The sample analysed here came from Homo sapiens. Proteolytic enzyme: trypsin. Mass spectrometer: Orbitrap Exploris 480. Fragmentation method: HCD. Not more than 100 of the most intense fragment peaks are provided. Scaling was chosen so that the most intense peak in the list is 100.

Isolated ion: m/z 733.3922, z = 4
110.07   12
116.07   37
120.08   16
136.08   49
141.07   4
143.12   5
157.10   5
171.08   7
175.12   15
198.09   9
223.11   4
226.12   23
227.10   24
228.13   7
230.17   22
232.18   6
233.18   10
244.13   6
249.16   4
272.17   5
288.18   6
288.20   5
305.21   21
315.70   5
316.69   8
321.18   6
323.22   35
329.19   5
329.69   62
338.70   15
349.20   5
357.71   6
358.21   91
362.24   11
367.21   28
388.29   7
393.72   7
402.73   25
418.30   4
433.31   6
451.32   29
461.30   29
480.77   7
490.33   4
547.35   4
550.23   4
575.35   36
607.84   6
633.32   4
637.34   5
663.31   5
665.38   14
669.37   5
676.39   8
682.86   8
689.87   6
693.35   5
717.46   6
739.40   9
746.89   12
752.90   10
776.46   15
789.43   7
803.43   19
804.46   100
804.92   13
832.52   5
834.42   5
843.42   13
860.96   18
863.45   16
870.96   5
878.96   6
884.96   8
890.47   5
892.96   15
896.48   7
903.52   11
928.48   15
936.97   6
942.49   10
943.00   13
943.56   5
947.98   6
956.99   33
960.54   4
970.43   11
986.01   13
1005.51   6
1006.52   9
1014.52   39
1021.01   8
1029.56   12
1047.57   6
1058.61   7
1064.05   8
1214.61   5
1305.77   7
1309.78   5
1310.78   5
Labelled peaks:
y1 116.07
y2 244.13
y5 832.52
y7 1058.61
y9(2+) 665.38
y12(2+) 860.96
y13(2+) 942.49
y14(2+) 986.01
y15(2+) 1014.52
y16(2+) 1064.05
b1 362.24
b2 461.30
b3 575.35
b4 676.39
b6 804.46
b7 903.52
b8 960.54
b9 1047.57
b15(2+) 936.97
b19(3+) 863.45
b20(3+) 896.48
y2-H2O 226.12
y2-NH3 227.10
y6-H2O 943.56
y15-H2O(2+) 1005.51
b9-H2O 1029.56
a2 433.31
a3 547.35
a6 776.46
internal-GAV 228.13
internal-YDRD 550.23
internal-GK[TMTpro]VQ 717.46
Imm-Y 136.08
intact tag 305.21
y13(2+) M+1 943.00
Likeliest peptide: [TMTpro]-GVNTGAVGSYIYDRDPEGK[TMTpro]VQP
Probability: 99%
Mods: a TMTpro tag on the N-terminus and a TMTpro tag on K19
Formula: C117[13C]14H206N30[15N]4O41
Taxon: Homo sapiens
Order not fixed by the main ion series: G5-A6, I11-D13, R14-D15, P16-E17, G18-K19